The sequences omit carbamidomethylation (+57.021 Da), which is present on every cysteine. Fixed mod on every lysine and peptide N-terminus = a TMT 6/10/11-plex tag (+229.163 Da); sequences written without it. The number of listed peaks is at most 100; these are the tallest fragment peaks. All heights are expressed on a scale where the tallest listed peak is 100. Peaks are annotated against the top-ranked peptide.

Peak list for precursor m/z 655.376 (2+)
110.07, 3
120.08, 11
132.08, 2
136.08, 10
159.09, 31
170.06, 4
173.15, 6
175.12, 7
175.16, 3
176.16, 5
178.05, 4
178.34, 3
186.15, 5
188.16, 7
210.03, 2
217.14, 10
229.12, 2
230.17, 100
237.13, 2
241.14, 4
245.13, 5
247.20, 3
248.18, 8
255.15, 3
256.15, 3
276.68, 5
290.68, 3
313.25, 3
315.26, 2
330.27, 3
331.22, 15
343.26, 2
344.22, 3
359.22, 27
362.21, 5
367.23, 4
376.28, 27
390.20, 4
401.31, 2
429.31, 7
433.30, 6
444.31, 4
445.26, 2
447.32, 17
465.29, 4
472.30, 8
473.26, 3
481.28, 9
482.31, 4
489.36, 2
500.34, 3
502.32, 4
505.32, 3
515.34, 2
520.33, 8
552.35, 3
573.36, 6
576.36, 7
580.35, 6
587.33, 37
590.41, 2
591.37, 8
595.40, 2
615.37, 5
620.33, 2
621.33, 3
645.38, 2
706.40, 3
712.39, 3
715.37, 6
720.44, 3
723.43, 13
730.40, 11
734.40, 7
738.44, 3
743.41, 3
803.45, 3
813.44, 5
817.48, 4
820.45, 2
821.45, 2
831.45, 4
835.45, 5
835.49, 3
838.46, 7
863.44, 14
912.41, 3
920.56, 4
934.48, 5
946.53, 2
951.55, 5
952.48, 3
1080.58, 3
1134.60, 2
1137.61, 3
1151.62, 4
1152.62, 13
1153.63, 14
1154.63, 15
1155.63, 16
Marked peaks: {"y1": 376.28, "y2": 447.32, "y3": 576.36, "y4": 723.43, "y5": 838.46, "y6": 951.55, "b1": 359.22, "b2": 472.30, "b3": 587.33, "b4": 734.40, "b5": 863.44, "b6": 934.48, "y2-H2O": 429.31, "y4-NH3": 706.40, "y5-H2O": 820.45, "a1": 331.22, "a2": 444.31, "a5": 835.45, "immonium F": 120.08, "tag ion": 230.17}
First choice: ELDFEAK
Est. probability: 0.99
Elemental formula: C54[13C]8H98N10[15N]2O18 | Explained intensity: 45% | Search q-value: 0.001 | Neutral mass: 1308.737 Da | Residues whose order the peaks leave open: none

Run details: Species listed for the study: Homo sapiens and Rattus norvegicus. The digesting enzyme was trypsin. The peptide ions were fragmented by HCD; the mass spectrometer was Orbitrap Fusion Lumos.